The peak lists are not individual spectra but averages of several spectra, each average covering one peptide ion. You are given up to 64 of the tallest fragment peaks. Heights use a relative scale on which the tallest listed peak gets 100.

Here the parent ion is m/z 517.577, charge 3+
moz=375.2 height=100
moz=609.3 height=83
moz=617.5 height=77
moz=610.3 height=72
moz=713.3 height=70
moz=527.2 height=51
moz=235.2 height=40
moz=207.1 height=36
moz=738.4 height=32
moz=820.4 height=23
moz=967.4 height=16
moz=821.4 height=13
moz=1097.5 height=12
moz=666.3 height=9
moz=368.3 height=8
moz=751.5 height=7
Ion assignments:
y3 375.2
y5 609.3
y10++ 617.5
b6 713.3
y7-H2O 820.4
y7-H2O isotope 821.4
y8 967.4
Candidate sequences: {"SVMHEETQSFLDK": "90%"}
PTMs: none
Chemical formula: C66H103N17O24S
Theoretical neutral mass: 1549.7083 Da
Explained intensity: 59%

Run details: Origin (species): Escherichia coli. Fragment ions were generated by HCD. Fragments were measured at unit resolution, so match them within 0.5 m/z.